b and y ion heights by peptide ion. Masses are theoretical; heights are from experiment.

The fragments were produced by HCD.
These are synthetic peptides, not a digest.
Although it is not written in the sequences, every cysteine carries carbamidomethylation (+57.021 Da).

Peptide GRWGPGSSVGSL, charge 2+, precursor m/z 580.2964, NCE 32
132.102|60 y1
214.130|9 b2
219.134|65 y2
276.155|26 y3
306.156|1 b6++
349.672|3 b7++
375.224|5 y4
393.188|11 b8++
400.209|7 b3
442.722|6 b9++
457.231|26 b4
471.233|10 b10++
514.749|7 b11++
554.283|3 b5
611.305|15 b6
698.337|27 b7
703.362|9 y8
760.384|2 y9
785.369|80 b8
884.437|100 b9
941.459|89 b10
946.463|3 y10
1028.491|33 b11

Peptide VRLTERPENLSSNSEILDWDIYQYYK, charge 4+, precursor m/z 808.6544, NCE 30
147.113|7 y1
310.176|7 y2
473.239|10 y3
548.299|1 b9++
601.298|7 y4
604.841|1 b10++
648.357|4 b11++
691.873|5 b12++
747.382|3 b19+++
748.894|15 b13++
764.361|19 y5
792.410|12 b14++
856.932|100 b15++
877.445|10 y6
913.474|35 b16++
970.016|11 b17++
992.472|19 y7
1027.529|33 b18++
1178.082|12 b20++
1234.624|2 b21++
1293.579|14 y9
1406.663|6 y10

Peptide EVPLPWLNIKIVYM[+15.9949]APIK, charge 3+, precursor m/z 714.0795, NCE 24
229.118|14 b2
326.171|2 b3
357.250|1 y3
439.255|1 b4
653.384|1 y11++
709.926|3 y12++
738.385|2 y6
802.965|3 y13++
837.454|2 y7
851.492|100 y14++
908.034|5 y15++
950.538|3 y8
956.560|60 y16++
1078.633|1 y9

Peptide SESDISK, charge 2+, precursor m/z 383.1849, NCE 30
147.113|20 y1
217.082|33 b2
234.145|55 y2
304.114|1 b3
347.229|24 y3
419.141|2 b4
462.256|9 y4
549.288|100 y5
678.330|13 y6

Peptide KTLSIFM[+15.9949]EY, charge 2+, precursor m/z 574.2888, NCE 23
182.081|72 y1
230.150|5 b2
311.124|30 y2
343.234|24 b3
345.713|3 b6++
419.231|25 b7++
430.266|14 b4
458.159|38 y3
483.752|37 b8++
543.350|96 b5
605.228|75 y4
690.419|51 b6
718.312|9 y5
805.344|19 y6
837.454|81 b7
918.428|6 y7
966.496|100 b8
1019.475|2 y8

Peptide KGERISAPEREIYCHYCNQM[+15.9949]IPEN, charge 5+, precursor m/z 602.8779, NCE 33
133.061|74 y1
262.103|11 y2
359.156|100 y3
371.714|2 b7++
472.240|2 y4
563.951|2 b14+++
609.637|13 b15+++
627.333|2 b11++
663.992|11 b16+++
683.875|2 b12++
717.335|19 b17+++
755.349|53 b18+++
765.407|6 b13++
798.036|66 b19+++
845.422|6 b14++
847.047|14 b20+++
847.372|24 y20+++
913.952|12 b15++
995.484|7 b16++
1132.520|3 b18++
1196.550|1 b19++

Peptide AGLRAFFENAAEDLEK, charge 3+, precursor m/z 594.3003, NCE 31
129.066|4 b2
147.113|17 y1
242.150|2 b3
276.155|19 y2
308.682|4 b6++
352.677|2 y6++
382.216|5 b7++
388.195|2 y7++
389.239|24 y3
398.251|11 b4
446.737|12 b8++
469.288|10 b5
503.759|18 b9++
504.266|44 y4
539.277|18 b10++
616.357|67 b6
633.309|67 y5
704.346|100 y6
763.425|61 b7
770.376|2 y13++
775.383|39 y7
826.918|1 y14++
855.428|3 y15++
889.426|33 y8
892.468|51 b8
1006.510|17 b9
1018.469|6 y9
1077.548|3 b10

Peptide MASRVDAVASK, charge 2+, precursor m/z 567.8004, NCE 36
147.113|53 y1
203.085|6 b2
234.145|78 y2
305.182|32 y3
330.660|2 b6++
366.179|8 b7++
404.250|2 y4
415.713|2 b8++
446.218|8 b4
475.287|6 y5
502.280|1 y10++
545.286|2 b5
590.314|2 y6
660.313|66 b6
689.383|2 y7
731.350|100 b7
830.419|84 b8
901.456|73 b9
932.516|2 y9
988.488|18 b10
1003.553|6 y10

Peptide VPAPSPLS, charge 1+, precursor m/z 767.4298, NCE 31
197.128|12 b2
268.166|16 b3
316.187|100 y3
403.219|16 y4
452.250|31 b5
500.271|83 y5
571.309|11 y6
662.387|17 b7
668.361|32 y7

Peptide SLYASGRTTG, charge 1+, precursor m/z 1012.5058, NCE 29
364.187|63 b3
434.236|12 y4
435.224|37 b4
491.257|22 y5
578.289|15 y6
579.277|12 b6
649.326|16 y7
735.378|100 b7
836.426|28 b8
925.474|13 y9
937.474|19 b9

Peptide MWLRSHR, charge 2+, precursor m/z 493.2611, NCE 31
175.119|100 y1
278.159|1 y4++
312.178|6 y2
318.127|27 b2
334.701|6 y5++
399.210|14 y3
406.205|5 b6++
427.741|8 y6++
431.211|3 b3
555.311|2 y4
587.312|9 b4
668.395|5 y5
674.344|6 b5
811.403|63 b6
854.474|2 y6

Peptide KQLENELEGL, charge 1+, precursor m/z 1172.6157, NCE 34
257.161|31 b2
318.166|6 y3
370.245|54 b3
431.250|9 y4
499.287|68 b4
613.330|44 b5
742.373|100 b6
855.457|90 b7
916.462|7 y8
984.500|81 b8
1041.521|24 b9

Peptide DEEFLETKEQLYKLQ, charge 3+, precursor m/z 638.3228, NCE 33
147.076|34 y1
245.077|100 b2
260.160|31 y2
374.119|44 b3
388.255|20 y3
521.188|5 b4
525.303|7 y8++
551.319|12 y4
575.827|12 y9++
640.348|12 y10++
664.403|5 y5
696.890|13 y11++
770.424|9 y12++
792.461|2 y6
834.946|5 y13++
921.504|4 y7

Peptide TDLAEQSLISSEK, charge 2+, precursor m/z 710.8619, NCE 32
147.113|32 y1
217.082|97 b2
276.155|11 y2
330.166|73 b3
363.187|22 y3
401.203|20 b4
450.219|80 y4
563.304|35 y5
658.304|6 b6
676.388|24 y6
763.420|66 y7
891.478|61 y8
1020.521|96 y9
1091.558|100 y10
1204.642|21 y11